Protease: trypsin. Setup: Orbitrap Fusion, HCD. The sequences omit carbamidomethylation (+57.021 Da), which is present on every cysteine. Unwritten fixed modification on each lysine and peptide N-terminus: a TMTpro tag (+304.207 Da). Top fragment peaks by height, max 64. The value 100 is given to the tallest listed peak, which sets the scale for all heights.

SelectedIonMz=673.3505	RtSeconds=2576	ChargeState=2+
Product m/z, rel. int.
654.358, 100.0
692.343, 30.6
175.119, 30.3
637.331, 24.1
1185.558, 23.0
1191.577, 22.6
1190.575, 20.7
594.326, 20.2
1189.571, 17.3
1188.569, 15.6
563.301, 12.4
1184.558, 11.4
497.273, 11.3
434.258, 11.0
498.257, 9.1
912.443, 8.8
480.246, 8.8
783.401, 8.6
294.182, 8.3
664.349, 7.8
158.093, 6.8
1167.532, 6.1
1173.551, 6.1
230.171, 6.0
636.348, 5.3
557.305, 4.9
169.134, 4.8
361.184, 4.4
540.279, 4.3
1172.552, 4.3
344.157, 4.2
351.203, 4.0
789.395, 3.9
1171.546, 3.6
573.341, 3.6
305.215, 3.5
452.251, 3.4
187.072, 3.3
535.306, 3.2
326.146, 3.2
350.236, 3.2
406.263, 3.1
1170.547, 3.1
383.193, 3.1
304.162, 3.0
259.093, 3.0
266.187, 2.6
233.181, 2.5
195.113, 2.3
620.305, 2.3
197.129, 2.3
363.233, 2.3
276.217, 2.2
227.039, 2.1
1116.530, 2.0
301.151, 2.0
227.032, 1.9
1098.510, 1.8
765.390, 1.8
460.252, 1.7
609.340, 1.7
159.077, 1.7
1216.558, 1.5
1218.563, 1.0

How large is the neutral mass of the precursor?
1344.686 Da, the result of (m/z minus 1.00728) times 2.

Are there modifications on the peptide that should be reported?
Nope.

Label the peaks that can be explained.
y1 +R at 175.119, y2 +E at 304.162, y3 +G at 361.184, y4 +V at 460.252, y5 +P at 557.305, y6 +P at 654.358, y7 +E at 783.401, y8 +E at 912.443, b1 +E at 434.258, b2 +E at 563.301, b3 +E at 692.343, b4 +P at 789.395, y1-17 at 158.093, y3-17 at 344.157, y5-17 at 540.279, y6-18 at 636.348, y6-17 at 637.331, y7-18 at 765.390, a1 at 406.263, a2 at 535.306, precursor-18^2 at 664.349, internal GE-28 at 159.077, internal PV-28 at 169.134, internal GE at 187.072, internal PP at 195.113, internal PV at 197.129, internal EE at 259.093, internal PPV at 294.182, internal PPVG at 351.203, internal PVGE at 383.193, internal PPVGE at 480.246, intact tag at 305.215

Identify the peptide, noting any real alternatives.
EEEPPVGER
Estimated probability: 99%

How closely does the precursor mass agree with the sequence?
The deviation from the calculated m/z of 673.3496 is +1.4 ppm.

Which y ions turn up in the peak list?
y1, y2, y3, y4, y5, y6, y7 and y8.

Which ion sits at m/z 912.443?
Assignment for m/z 912.443: y8, i.e. the last 8 residues (EEPPVGER), charge 1+.